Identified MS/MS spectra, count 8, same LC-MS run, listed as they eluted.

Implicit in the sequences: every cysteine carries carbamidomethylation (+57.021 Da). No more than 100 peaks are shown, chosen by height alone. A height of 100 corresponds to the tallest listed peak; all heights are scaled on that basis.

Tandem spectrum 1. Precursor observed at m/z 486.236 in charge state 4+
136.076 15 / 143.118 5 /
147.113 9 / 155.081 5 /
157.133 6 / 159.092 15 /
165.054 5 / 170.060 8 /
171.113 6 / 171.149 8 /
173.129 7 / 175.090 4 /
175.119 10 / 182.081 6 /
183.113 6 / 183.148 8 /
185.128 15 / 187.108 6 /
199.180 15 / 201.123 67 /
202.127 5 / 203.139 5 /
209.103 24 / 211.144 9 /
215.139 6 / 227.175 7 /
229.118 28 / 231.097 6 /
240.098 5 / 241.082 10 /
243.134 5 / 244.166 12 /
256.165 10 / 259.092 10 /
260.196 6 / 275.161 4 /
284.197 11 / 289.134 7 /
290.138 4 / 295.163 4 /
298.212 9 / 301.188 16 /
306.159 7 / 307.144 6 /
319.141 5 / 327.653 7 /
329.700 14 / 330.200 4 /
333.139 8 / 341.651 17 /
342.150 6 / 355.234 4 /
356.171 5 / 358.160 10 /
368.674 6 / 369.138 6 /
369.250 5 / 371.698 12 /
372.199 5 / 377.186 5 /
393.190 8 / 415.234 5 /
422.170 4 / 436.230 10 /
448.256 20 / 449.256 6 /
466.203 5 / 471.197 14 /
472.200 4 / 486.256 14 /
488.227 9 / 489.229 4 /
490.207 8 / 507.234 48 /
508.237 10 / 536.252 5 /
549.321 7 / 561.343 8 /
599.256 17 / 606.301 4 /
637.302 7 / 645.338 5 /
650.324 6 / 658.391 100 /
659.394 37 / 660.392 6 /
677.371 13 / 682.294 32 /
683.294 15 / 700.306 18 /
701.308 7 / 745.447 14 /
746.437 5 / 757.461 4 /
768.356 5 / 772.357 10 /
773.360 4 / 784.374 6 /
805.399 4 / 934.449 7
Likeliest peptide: DLEEQALAHEQAVNSMR isolated at M+1, very strong
Monoisotopic mass: 1939.9058 Da; Bond coverage: 10 of 16; Protein's organism: Nematostella vectensis
Fragment assignments:
175.119	y1+
201.123	a2+
202.127	a2+ 13C
229.118	b2+
256.165	ALA internal
289.134	y2-NH3+
306.159	y2+
358.160	b3+
393.190	y3+
466.203	AHEQ internal
490.207	y4-NH3+
507.234	y4+
508.237	y4+ 13C
536.252	y9++
606.301	y5+
805.399	y7+
934.449	y8+

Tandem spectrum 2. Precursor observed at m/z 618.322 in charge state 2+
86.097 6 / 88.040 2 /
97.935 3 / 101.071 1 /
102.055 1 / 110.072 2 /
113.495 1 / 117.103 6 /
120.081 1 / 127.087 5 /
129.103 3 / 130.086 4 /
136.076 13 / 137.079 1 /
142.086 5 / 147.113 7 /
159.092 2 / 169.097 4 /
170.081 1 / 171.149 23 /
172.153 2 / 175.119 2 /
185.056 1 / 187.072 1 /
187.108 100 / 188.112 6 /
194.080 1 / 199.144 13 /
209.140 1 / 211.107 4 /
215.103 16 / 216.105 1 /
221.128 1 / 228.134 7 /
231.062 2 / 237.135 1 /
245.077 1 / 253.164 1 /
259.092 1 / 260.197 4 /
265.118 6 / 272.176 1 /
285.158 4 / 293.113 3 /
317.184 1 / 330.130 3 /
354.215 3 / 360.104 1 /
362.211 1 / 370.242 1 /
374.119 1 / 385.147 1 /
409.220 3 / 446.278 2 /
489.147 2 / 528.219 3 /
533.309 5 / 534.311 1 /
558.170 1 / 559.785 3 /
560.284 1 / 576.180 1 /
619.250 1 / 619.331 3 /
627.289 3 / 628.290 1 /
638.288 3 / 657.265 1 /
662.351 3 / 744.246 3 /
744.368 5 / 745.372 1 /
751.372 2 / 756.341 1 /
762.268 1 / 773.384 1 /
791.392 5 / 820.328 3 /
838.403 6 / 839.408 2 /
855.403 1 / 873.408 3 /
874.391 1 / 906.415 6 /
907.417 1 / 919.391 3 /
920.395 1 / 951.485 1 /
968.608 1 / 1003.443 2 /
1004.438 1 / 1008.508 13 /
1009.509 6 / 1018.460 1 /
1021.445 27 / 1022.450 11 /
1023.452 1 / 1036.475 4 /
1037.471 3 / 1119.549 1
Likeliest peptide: VQGLSINDFSR, strong
Monoisotopic mass: 1234.6306 Da; Bond coverage: 7 of 10; Protein's organism: Nematostella vectensis; Specificity: one end was not made by the enzyme
Fragment assignments:
86.097	imm. L/I
88.040	imm. D
101.071	imm. Q
120.081	imm. F
175.119	y1+
211.107	b2-NH3+
228.134	b2+
285.158	b3+
409.220	y3+
559.785	y10-H2O++
560.284	y10-H2O++ 13C
638.288	y5+
751.372	y6+
838.403	y7+
839.408	y7+ 13C
951.485	y8+
1008.508	y9+
1009.509	y9+ 13C
1119.549	y10-NH3+

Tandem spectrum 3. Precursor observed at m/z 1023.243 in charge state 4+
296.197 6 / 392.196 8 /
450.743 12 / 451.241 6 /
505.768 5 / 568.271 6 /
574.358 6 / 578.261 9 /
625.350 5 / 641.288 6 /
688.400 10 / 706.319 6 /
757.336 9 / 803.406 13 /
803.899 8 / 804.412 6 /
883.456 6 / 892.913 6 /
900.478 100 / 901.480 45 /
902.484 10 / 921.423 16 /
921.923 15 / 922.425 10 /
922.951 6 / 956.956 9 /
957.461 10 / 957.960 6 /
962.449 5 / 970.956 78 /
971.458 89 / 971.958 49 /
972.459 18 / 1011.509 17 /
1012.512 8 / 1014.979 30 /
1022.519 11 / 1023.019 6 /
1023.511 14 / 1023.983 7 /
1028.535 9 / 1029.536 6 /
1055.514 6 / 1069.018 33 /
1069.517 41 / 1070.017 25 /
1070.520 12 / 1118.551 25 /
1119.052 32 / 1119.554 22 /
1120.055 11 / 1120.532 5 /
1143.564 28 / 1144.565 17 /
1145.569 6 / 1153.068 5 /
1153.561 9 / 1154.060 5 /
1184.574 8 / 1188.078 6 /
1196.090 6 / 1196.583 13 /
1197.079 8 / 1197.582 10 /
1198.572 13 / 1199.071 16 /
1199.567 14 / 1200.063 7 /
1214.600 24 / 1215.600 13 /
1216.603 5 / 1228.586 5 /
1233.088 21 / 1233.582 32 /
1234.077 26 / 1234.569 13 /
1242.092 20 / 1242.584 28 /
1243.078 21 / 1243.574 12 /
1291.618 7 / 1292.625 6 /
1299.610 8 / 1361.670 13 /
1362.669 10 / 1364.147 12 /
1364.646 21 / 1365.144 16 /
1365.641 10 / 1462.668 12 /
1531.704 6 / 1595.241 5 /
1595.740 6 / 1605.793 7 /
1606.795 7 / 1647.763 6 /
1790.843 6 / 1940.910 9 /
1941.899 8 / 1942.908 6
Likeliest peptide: LFINHGGANGMAETAYHGVPVVCSPFFADQPDNSNLLK isolated at M+2, very strong
Monoisotopic mass: 4086.9357 Da; Bond coverage: 16 of 37; Protein's organism: Nematostella vectensis
Fragment assignments:
296.197	VPV internal
392.196	PFF internal
450.743	y8++
451.241	y8++ 13C
505.768	y9-H2O++
574.358	y5+
578.261	PFFAD internal
625.350	b5+
641.288	PDNSNL internal
688.400	y6+
706.319	PFFADQ internal
803.406	y14++
883.456	y8-NH3+
892.913	b17++
900.478	y8+
901.480	y8+ 13C
902.484	y8+ 13C2
921.423	b18++
921.923	b18++ 13C
922.425	b18++ 13C2
962.449	b19-NH3++
970.956	b19++
971.458	b19++ 13C
971.958	b19++ 13C2
972.459	b19++ 13C3
1011.509	y9-NH3+
1012.512	y9-NH3+ 13C
1028.535	y9+
1029.536	y9+ 13C
1069.018	b21++
1069.517	b21++ 13C
1070.017	b21++ 13C2
1070.520	b21++ 13C3
1118.551	b22++
1119.052	b22++ 13C
1119.554	b22++ 13C2
1120.055	b22++ 13C3
1143.564	y10+
1144.565	y10+ 13C
1145.569	y10+ 13C2
1196.583	y11-H2O+
1197.582	y11-H2O+ 13C
1198.572	b23++
1199.071	b23++ 13C
1199.567	b23++ 13C2
1200.063	b23++ 13C3
1214.600	y11+
1215.600	y11+ 13C
1216.603	y11+ 13C2
1233.088	b24-H2O++
1233.582	b24-H2O++ 13C
1234.077	b24-H2O++ 13C2
1234.569	b24-H2O++ 13C3
1242.092	b24++
1242.584	b24++ 13C
1243.078	b24++ 13C2
1243.574	b24++ 13C3
1361.670	y12+
1362.669	y12+ 13C
1364.147	b26++
1364.646	b26++ 13C
1365.144	b26++ 13C2
1365.641	b26++ 13C3
1605.793	y14+
1606.795	y14+ 13C
1647.763	b16+
1940.910	b19+
1941.899	b19+ 13C
1942.908	b19+ 13C2

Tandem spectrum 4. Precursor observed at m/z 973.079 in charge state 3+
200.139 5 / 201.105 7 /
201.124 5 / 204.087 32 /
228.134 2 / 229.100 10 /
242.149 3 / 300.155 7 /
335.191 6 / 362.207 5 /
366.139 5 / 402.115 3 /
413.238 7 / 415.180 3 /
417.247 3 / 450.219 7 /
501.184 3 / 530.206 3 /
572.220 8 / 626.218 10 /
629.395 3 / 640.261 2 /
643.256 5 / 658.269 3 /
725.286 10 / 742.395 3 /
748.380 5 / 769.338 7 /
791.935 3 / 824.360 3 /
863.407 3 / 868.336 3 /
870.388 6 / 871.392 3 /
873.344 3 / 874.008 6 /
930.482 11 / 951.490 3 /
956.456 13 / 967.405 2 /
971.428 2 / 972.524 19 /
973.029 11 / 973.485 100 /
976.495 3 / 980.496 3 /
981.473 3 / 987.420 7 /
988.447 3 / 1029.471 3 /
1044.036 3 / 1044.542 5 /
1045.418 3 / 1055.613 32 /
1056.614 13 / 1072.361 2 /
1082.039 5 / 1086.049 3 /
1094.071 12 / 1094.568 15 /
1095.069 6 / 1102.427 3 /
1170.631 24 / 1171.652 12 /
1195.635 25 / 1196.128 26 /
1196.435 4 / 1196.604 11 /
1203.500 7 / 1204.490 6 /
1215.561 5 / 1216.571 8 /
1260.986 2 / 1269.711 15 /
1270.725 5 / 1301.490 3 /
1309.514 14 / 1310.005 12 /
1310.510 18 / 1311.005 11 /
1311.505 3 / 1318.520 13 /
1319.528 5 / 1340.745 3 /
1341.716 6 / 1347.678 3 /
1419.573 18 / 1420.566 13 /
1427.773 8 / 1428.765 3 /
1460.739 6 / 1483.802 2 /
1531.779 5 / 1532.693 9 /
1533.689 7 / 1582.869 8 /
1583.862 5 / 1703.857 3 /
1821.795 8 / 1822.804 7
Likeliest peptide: ALIPMWDMCNHCNGPFTTGFDDSTK isolated at M+2, strong
Monoisotopic mass: 2914.2183 Da; Bond coverage: 9 of 24; Protein's organism: Nematostella vectensis
Fragment assignments:
335.191	y3+
450.219	y4+
769.338	y7+
870.388	y8+
871.392	y8+ 13C
873.344	y22+++
971.428	y9+
1102.427	y19++
1215.561	y11+
1216.571	y11+ 13C
1260.986	y21++
1309.514	y22++
1310.005	y22++ 13C
1310.510	y22++ 13C2
1311.005	y22++ 13C3

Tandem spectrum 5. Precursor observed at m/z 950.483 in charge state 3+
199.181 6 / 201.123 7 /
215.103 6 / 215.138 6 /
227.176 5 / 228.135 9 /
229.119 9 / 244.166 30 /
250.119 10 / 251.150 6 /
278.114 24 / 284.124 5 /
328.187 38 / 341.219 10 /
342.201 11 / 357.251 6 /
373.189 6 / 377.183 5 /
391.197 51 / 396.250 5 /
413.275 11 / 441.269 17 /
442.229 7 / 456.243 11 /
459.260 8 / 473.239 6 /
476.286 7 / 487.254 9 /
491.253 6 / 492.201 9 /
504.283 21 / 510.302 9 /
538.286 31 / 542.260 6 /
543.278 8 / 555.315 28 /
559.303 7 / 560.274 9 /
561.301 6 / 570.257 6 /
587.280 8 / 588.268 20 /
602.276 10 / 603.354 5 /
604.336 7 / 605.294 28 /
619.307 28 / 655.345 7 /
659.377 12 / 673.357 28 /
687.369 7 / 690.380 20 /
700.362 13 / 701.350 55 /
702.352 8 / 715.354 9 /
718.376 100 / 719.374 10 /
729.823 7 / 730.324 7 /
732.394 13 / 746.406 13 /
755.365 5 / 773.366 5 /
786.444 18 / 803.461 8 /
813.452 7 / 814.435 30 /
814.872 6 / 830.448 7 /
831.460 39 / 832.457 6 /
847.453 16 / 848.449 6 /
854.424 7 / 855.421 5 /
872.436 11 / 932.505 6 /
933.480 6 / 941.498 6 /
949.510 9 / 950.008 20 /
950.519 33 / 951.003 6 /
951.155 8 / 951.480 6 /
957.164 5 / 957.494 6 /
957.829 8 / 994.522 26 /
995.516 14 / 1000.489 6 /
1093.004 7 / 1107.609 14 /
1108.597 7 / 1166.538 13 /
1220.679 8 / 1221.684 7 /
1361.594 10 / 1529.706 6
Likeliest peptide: LTQAETEVQMDDPAVIIFTSGSTGLPK isolated at M+1, very strong
Monoisotopic mass: 2847.4212 Da; Bond coverage: 14 of 26; Protein's organism: Nematostella vectensis
Fragment assignments:
215.138	b2+
244.166	y2+
357.251	y3+
543.278	b5+
659.377	y7+
746.406	y8+
755.365	b7-H2O+
773.366	b7+
847.453	y9+
848.449	y9+ 13C
854.424	b8-H2O+
855.421	b8-H2O+ 13C
872.436	b8+
994.522	y10+
1000.489	b9+
1107.609	y11+
1220.679	y12+
1221.684	y12+ 13C
1361.594	b12+

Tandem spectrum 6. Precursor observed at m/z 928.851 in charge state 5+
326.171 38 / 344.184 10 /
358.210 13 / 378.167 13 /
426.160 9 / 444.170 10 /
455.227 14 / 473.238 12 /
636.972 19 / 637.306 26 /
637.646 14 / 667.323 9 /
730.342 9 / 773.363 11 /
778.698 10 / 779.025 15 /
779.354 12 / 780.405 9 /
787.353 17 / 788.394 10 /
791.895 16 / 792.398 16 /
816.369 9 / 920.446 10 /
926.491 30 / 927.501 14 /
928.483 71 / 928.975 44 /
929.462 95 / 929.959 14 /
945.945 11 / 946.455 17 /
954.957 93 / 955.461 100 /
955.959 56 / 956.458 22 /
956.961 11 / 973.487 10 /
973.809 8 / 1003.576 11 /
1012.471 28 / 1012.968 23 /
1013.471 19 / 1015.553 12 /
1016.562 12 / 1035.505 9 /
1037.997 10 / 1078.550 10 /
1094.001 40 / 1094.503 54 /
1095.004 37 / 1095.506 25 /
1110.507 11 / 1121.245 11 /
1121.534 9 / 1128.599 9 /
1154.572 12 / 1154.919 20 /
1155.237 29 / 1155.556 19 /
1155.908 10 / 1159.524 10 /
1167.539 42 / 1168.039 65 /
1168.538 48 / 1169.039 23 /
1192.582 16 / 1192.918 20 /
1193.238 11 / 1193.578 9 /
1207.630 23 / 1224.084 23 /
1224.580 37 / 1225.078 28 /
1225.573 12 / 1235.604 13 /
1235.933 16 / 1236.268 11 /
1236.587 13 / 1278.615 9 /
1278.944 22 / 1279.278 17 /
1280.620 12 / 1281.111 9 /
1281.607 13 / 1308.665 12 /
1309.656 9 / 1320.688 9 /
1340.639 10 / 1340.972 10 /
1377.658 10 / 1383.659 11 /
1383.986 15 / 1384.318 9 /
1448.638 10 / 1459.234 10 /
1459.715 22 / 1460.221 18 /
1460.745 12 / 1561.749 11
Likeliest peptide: EITFENAEELTEEGKPFLLLFYDPNDHHSIEEFKEEVAK isolated at M+3, strong
Monoisotopic mass: 4636.2173 Da; Bond coverage: 11 of 38; Protein's organism: Nematostella vectensis
Fragment assignments:
326.171	b3-H2O+
344.184	b3+
358.210	PFL internal
378.167	TFE internal
444.170	ENAE internal
473.238	b4-H2O+
636.972	y16+++
637.306	y16+++ 13C
637.646	y16+++ 13C2
778.698	y19+++
779.025	y19+++ 13C
779.354	y19+++ 13C2
787.353	b7-H2O+
791.895	y13++
792.398	y13++ 13C
945.945	y16-H2O++
946.455	y16-NH3++
954.957	y16++
955.461	y16++ 13C
955.959	y16++ 13C2
956.458	y16++ 13C3
1012.471	y17++
1012.968	y17++ 13C
1013.471	y17++ 13C2
1094.001	y18++
1094.503	y18++ 13C
1095.004	y18++ 13C2
1095.506	y18++ 13C3
1110.507	b28+++
1154.572	y29+++
1159.524	b10-NH3+
1167.539	y19++
1168.039	y19++ 13C
1168.538	y19++ 13C2
1169.039	y19++ 13C3
1224.084	y20++
1224.580	y20++ 13C
1225.078	y20++ 13C2
1225.573	y20++ 13C3
1280.620	y21++
1281.111	y21++ 13C
1281.607	y21++ 13C2
1308.665	y11+
1459.234	y24++

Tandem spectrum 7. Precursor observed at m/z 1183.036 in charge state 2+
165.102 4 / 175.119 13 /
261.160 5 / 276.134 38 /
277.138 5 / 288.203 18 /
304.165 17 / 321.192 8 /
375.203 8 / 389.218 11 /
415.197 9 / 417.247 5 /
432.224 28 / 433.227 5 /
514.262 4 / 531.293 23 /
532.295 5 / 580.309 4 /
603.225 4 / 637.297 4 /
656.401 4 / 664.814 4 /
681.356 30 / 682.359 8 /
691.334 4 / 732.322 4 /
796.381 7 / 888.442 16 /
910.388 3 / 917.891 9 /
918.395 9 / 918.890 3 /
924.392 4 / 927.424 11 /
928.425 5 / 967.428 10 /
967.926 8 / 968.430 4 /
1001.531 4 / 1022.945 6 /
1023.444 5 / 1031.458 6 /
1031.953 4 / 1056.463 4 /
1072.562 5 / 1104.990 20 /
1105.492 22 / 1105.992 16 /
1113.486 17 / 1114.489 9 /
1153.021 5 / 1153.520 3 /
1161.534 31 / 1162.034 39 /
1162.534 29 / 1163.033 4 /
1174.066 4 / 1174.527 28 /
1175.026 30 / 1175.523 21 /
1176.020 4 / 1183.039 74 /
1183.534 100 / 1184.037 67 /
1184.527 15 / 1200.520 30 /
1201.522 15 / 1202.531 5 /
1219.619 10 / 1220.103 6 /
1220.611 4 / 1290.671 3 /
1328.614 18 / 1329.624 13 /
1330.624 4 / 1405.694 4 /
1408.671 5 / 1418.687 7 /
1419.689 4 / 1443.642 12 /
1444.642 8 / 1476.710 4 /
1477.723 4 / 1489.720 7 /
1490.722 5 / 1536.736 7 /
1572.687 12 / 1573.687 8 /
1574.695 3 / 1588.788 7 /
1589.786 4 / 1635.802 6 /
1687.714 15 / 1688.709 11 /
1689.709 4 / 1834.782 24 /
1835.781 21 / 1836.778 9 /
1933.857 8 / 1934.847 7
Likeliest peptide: [+43.0058]-IFQVFDEDKSGEMDTYELR, strong
Monoisotopic mass: 2364.0580 Da; Bond coverage: 18 of 18; Protein's organism: Nematostella vectensis
Fragment assignments:
175.119	y1+
276.134	FQ internal
277.138	FQ internal 13C
288.203	y2+
304.165	b2+
375.203	FQV internal
415.197	b3-NH3+
417.247	y3+
432.224	b3+
433.227	b3+ 13C
514.262	b4-NH3+
531.293	b4+
532.295	b4+ 13C
580.309	y4+
664.814	y11++
681.356	y5+
682.359	y5+ 13C
796.381	y6+
917.891	y15++
918.395	y15++ 13C
918.890	y15++ 13C2
927.424	y7+
928.425	y7+ 13C
967.428	y16++
967.926	y16++ 13C
968.430	y16++ 13C2
1022.945	y17-NH3++
1023.444	y17-NH3++ 13C
1031.458	y17++
1031.953	y17++ 13C
1056.463	y8+
1104.990	y18++
1105.492	y18++ 13C
1105.992	y18++ 13C2
1113.486	y9+
1114.489	y9+ 13C
1174.527	precursor-NH3++
1175.026	precursor-NH3++ 13C
1175.523	precursor-NH3++ 13C2
1176.020	precursor-NH3++ 13C3
1183.039	precursor++
1183.534	precursor++ 13C
1184.037	precursor++ 13C2
1200.520	y10+
1201.522	y10+ 13C
1202.531	y10+ 13C2
1328.614	y11+
1329.624	y11+ 13C
1330.624	y11+ 13C2
1443.642	y12+
1444.642	y12+ 13C
1572.687	y13+
1573.687	y13+ 13C
1574.695	y13+ 13C2
1687.714	y14+
1688.709	y14+ 13C
1689.709	y14+ 13C2
1834.782	y15+
1835.781	y15+ 13C
1836.778	y15+ 13C2
1933.857	y16+
1934.847	y16+ 13C

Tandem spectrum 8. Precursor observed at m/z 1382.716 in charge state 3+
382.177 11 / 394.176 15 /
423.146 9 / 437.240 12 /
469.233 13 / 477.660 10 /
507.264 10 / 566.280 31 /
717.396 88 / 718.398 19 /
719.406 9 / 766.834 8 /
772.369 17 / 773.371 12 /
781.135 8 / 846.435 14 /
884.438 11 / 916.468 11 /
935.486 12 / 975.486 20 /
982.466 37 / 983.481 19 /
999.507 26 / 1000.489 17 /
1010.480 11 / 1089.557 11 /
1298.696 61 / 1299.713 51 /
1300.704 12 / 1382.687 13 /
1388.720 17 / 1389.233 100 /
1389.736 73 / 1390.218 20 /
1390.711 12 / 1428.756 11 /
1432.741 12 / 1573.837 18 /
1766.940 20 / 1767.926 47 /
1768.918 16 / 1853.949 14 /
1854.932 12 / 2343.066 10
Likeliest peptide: AYFYNIQVPLASPPIEEPLFSPLEEPLLEEPLLCSK isolated at M+3, strong; or AYFYNIQ[+0.9840]VPLASPPIEEPLFSPLEEPLLEEPLLCSK isolated at M+2, very weak
Either deamidation, or the instrument picked a heavier isotope.
Monoisotopic mass: 4142.1214 Da; Bond coverage: 12 of 35; Protein's organism: Nematostella vectensis
Fragment assignments for the leading candidate:
382.177	b3+
394.176	y3+
437.240	PPIE internal
469.233	PIEE internal
507.264	y4+
566.280	PPIEE internal
717.396	y6+
718.398	y6+ 13C
719.406	y6+ 13C2
772.369	b6+
773.371	b6+ 13C
846.435	y7+
975.486	y8+
982.466	b8-NH3+
999.507	b8+
1298.696	y11+
1388.720	y24++
1389.233	y24++ 13C
1389.736	y24++ 13C2
1766.940	y15+
1853.949	y16+

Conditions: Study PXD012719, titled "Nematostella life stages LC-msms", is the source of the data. Organism: Nematostella vectensis. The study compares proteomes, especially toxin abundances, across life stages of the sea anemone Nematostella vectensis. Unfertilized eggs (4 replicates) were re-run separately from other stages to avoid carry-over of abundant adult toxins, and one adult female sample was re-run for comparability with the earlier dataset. Cleavage enzyme: trypsin. Spectra were recorded on Q Exactive using HCD fragmentation.